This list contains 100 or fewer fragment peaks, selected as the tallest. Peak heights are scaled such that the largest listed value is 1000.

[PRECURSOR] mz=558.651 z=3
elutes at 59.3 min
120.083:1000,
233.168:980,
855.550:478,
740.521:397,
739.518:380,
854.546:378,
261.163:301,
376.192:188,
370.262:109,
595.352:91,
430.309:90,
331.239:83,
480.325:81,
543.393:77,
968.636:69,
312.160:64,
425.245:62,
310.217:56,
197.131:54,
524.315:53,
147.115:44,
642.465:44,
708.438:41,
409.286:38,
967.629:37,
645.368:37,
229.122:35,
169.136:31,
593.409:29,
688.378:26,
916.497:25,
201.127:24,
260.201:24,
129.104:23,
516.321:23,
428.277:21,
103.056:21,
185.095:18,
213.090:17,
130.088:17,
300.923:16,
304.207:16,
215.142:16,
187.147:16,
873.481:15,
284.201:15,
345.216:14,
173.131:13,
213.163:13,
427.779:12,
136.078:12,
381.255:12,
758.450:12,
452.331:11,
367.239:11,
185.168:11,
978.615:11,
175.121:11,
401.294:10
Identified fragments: 175.121 [y1]; 401.294 [y3]; 516.321 [y4]; 645.368 [y5]; 758.450 [y6]; 873.481 [y7]; 688.378 [b6]; 916.497 [b8]; 136.078 [imm Y]
Proposed sequence: KPIDAYLDIEDIIR
Est. probability: 90%
Elemental formula: C76H124N18O24
Bonds covered: 7 of 13
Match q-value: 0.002
Residues whose order the peaks leave open: K1-Y6

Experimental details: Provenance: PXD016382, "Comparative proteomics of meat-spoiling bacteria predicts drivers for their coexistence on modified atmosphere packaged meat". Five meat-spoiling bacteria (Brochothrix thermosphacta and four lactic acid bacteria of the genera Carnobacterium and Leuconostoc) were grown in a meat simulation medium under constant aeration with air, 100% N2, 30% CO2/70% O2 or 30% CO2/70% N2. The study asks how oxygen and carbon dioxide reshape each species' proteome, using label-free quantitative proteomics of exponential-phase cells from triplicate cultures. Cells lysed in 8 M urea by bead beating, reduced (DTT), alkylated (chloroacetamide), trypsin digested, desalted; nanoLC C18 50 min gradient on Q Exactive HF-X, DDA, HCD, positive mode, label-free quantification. Sample details: material: bacterial cells; medium: meat simulation medium; time: exponential growth phase. Cleaved with trypsin. Fragmentation by HCD; spectra measured on Q Exactive HF-X.